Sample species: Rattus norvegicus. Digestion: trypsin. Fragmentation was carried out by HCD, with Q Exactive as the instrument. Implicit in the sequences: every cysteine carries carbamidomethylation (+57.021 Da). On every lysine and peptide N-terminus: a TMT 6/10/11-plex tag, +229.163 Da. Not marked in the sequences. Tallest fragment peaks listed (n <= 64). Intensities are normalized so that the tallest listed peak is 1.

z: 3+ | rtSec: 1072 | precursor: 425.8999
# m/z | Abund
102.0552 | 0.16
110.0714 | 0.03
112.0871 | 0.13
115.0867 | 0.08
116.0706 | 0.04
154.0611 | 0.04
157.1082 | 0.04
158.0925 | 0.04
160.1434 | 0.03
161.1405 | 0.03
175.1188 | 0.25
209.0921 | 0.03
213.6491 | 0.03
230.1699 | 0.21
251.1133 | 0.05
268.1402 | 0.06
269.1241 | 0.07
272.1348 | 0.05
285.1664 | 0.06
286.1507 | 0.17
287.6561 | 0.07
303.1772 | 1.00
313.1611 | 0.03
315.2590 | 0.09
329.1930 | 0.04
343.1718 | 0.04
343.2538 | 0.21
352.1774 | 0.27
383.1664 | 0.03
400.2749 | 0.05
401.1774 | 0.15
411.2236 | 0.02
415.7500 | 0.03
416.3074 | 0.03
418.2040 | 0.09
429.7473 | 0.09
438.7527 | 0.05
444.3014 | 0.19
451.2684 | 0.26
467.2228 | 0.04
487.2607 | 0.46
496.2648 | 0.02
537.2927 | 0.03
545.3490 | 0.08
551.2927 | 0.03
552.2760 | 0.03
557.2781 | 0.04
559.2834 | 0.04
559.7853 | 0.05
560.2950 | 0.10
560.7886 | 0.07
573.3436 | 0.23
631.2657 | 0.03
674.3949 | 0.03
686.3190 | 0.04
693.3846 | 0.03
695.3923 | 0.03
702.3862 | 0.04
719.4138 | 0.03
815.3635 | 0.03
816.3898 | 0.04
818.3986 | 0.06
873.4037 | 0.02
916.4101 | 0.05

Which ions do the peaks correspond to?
{"y(1) +R": 175.1188, "y(2) +Q": 303.1772, "y(3) +D": 418.2040, "y(4)++ +R": 287.6561, "y(5)++ +E": 352.1774, "y(7)++ +TE": 467.2228, "b(1) +L": 343.2538, "b(2) +T": 444.3014, "b(3) +E": 573.3436, "b(4) +E": 702.3862, "b(5)++ +R": 429.7473, "b(6)++ +D": 487.2607, "b(7)++ +Q": 551.2927, "y(1)-H2O": 157.1082, "y(1)-NH3": 158.0925, "y(2)-H2O": 285.1664, "y(2)-NH3": 286.1507, "y(3)-NH3": 401.1774, "y(4)-NH3": 557.2781, "y(5)-NH3": 686.3190, "y(5)-H2O++": 343.1718, "y(6)-NH3": 815.3635, "y(7)-NH3": 916.4101, "a(1)": 315.2590, "a(2)": 416.3074, "a(3)": 545.3490, "a(4)": 674.3949, "int RD": 272.1348, "immonium E": 102.0552, "immonium R-NH3": 112.0871, "cleaved tag": 230.1699}

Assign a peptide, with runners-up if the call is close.
LTEERDQR
Match probability: 0.99
Also possible: n/a

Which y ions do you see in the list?
y1, y2, y3, y4, y5 and y7.

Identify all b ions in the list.
b1, b2, b3, b4, b5, b6 and b7.

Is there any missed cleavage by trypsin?
1 (after R5).